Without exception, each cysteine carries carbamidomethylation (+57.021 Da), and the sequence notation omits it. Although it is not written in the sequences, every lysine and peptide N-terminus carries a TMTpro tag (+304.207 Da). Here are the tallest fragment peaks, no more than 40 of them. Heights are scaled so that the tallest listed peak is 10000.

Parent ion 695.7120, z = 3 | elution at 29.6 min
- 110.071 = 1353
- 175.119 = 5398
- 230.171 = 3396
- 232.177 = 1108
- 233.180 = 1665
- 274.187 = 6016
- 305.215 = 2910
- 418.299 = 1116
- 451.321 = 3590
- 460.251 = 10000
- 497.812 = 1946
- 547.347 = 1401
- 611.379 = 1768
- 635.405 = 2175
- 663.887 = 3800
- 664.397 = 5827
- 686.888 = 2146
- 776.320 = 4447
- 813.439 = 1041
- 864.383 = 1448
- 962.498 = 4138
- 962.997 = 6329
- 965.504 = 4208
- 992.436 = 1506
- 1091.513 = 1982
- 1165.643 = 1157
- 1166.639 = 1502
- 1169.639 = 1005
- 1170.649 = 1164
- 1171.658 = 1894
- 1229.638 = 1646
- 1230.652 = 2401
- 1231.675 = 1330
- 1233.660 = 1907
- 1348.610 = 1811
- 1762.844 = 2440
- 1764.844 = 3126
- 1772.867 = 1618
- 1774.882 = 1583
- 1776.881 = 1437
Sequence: KQEVQAW(+31.99)DGEVR (prob. 85%)
PTMs: dioxidation on W7
Chemical formula: C78[13C]14H147N21[15N]4O29
Theoretical neutral mass: 2084.1148 Da
Bonds covered: 7 of 11
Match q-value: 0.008
From protein: Ubiquitin carboxyl-terminal hydrolase 5 (USP5, P45974)
Taxon: Homo sapiens
Measured neutral mass: 2084.114 Da
Marked peaks: 175.119 y1, 274.187 y2, 460.251 y4, 864.383 y7, 992.436 y8, 1091.513 y9, 1348.610 y11, 497.812 b3^2+, 547.347 b4^2+, 611.379 b5^2+, 813.439 b8^2+, 776.320 y6-17, 305.215 intact tag

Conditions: The sample originates from Homo sapiens. The sample: material: cells. Proteolysis: trypsin. Precursors were fragmented using HCD.